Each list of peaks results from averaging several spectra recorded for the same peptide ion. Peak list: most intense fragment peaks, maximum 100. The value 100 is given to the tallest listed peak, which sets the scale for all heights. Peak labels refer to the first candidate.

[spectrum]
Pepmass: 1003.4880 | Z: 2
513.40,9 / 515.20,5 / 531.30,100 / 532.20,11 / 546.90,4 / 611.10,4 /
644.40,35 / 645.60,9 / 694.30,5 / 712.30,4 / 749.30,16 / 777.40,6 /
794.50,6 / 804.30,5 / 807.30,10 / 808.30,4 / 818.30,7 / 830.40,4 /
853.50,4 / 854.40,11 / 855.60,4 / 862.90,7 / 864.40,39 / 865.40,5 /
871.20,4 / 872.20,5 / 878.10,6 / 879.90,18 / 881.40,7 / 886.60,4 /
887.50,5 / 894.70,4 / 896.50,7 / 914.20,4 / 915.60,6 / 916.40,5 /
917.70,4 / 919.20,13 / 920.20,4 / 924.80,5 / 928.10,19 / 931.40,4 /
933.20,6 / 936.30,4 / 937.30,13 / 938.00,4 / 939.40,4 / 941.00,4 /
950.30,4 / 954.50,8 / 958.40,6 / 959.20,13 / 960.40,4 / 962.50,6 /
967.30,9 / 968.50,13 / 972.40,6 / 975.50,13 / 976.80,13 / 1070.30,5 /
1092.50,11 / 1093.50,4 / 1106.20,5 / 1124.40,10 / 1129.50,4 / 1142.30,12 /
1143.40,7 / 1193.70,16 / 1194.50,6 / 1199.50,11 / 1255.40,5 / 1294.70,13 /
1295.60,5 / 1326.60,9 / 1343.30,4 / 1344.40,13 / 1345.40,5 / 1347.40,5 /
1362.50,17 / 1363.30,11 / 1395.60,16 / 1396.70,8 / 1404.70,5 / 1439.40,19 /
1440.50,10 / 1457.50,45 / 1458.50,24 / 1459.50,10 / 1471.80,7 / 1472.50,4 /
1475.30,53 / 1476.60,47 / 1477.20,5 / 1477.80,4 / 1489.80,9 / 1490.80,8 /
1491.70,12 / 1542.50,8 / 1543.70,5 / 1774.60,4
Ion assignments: y5 531.30, y6 644.40, y7 807.30, y8 864.40, y10 1092.50, y10++ 546.90, y11 1193.70, y12 1294.70, y13 1395.60, y14 1542.50, b6 611.10, b7 712.30, b11 1142.30, b12 1199.50, b13 1362.50, y9-H2O 975.50, b7-H2O 694.30, b11-H2O 1124.40, b13-H2O 1344.40, b14-H2O 1457.50, y5 13C 532.20, y6 13C 645.60, y7 13C 808.30, y8 13C 865.40, y10 13C 1093.50, b11 13C 1143.40, y11 13C 1194.50, y12 13C 1295.60, b13-H2O 13C 1345.40, b13 13C 1363.30, y13 13C 1396.70, b14-H2O 13C 1458.50, y14 13C 1543.70
First choice: FAGGMFTTTVEGYIPTTGR (almost certain, 99%)
PTMs: none
Theoretical neutral mass: 2004.9615 Da
Protein: Putative proline--tRNA ligase C19C7.06 (prs1, O60155)
Location: 407-425
Species: Schizosaccharomyces pombe
Residues the ladder does not order: F1-M5, V10-E11, P15-R19

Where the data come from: The sample was taken from Schizosaccharomyces pombe. Which fragmentation method? CID. Fragment masses are of low resolution, good to about 0.5 m/z.